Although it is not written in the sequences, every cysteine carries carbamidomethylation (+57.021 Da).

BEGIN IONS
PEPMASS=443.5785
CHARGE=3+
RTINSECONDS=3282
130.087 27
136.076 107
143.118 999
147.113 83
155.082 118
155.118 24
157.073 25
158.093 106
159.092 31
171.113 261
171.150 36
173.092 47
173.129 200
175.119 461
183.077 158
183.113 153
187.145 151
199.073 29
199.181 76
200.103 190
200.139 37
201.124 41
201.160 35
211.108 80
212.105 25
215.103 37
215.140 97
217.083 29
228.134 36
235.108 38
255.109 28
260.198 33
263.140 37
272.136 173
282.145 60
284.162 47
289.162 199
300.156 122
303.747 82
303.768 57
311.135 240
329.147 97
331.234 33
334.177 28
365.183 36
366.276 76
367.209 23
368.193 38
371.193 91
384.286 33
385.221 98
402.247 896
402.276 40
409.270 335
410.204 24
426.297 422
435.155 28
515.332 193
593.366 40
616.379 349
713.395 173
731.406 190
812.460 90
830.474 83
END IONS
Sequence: GLEAQVDTILNR
Match confidence: 99%
Runners-up: none in contention
Modified residues: none; Theoretical neutral mass: 1327.7096 Da; Explained intensity: 67%; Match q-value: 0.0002; Protein: Collagen alpha-3(VI) chain (COL6A3, A0A5F5PTP6); Species: Equus caballus
Identified fragments: 143.118 is a2 | 158.093 is y1-NH3 | 171.113 is b2 | 175.119 is y1 | 187.145 is internal TI-CO | 199.073 is internal DT-H2O | 200.103 is internal AQ | 200.139 is internal QV-CO | 215.103 is internal VD | 215.140 is internal TI | 217.083 is internal DT | 228.134 is internal QV | 272.136 is y2-NH3 | 282.145 is b3-H2O | 289.162 is y2 | 300.156 is b3 | 311.135 is internal EAQ-H2O | 329.147 is internal EAQ | 371.193 is b4 | 385.221 is y3-NH3 | 402.247 is y3 | 515.332 is y4 | 616.379 is y5 | 713.395 is y6-H2O | 731.406 is y6 | 812.460 is y7-H2O | 830.474 is y7

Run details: Biological source: Equus caballus. Digest: trypsin. Spectra were acquired on Q Exactive HF.